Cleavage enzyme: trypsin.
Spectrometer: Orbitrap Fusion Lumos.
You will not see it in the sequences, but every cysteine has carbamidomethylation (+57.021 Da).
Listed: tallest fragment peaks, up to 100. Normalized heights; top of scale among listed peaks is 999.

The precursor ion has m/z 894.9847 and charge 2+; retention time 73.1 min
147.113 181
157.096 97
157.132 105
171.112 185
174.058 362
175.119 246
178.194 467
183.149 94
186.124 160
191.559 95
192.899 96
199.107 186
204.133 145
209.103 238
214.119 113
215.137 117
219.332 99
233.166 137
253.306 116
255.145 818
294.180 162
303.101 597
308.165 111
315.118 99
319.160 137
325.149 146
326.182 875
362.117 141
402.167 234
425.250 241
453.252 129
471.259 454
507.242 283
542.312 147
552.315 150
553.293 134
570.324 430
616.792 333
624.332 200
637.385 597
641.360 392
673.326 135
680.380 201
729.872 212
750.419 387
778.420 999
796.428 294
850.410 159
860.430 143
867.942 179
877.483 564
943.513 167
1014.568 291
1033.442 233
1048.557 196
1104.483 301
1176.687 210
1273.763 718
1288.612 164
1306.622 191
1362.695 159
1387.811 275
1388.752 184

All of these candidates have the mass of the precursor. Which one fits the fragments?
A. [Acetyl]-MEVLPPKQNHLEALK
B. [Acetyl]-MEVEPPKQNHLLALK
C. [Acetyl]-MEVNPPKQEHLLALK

[Acetyl]-MEVNPPKQEHLLALK, listed as C. The counts of b and y ions that match are 6 for A, 8 for B and 10 for C.

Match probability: 99%
Peak annotations: y1+ (147.113); b1+ (174.058); b2+ (303.101); b3+ (402.167); b10++ (616.792); y11++ (637.385); b11++ (673.326); b12++ (729.872); y11+ (1273.763); y12+ (1387.811)